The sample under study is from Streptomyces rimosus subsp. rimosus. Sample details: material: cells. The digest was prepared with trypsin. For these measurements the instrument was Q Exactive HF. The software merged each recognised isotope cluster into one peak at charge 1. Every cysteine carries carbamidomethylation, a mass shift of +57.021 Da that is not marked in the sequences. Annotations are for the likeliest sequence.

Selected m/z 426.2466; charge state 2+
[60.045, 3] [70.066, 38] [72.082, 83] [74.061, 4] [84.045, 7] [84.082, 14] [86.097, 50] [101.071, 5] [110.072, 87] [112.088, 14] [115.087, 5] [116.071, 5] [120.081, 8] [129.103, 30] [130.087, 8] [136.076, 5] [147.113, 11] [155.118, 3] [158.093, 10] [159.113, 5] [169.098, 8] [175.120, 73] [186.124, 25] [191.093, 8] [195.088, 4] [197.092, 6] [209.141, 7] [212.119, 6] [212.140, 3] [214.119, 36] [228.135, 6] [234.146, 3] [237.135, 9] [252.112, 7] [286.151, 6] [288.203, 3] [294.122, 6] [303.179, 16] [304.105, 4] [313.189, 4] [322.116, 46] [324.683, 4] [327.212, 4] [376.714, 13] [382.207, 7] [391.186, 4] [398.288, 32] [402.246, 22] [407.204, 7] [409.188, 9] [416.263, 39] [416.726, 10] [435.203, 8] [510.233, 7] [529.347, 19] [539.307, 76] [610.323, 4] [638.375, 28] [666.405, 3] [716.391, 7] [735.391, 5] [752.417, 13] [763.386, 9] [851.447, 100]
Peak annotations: y1 +R (175.12); y2 +Q (303.18); y3 +V (402.25); y4 +H (539.31); y5 +V (638.38); y6 +N (752.42); y6(2+) (376.71); b2 +VN (214.12); b3 +V (313.19); y1-NH3 (158.09); y2-NH3 (286.15); y6-NH3 (735.39); b2-NH3 (197.09); a2 (186.12); internal VH-CO (209.14); internal VQ (228.14); internal VH (237.14); immonium V (72.08); immonium Q-NH3 (84.05); immonium Q (101.07); immonium H (110.07); immonium R-NH3 (112.09)
Assignment: VNVHVQR (very strong)
PTMs: none
Monoisotopic mass: 850.4773 Da
Mass error: +1.5 ppm
Intensity explained: 50%
Protein: DNA-binding response regulator MtrA (mtrA, A0ABY3Z6S1)
Protein positions: 191-197
Precursor neutral mass: 850.479 Da
Order not shown by the fragments: none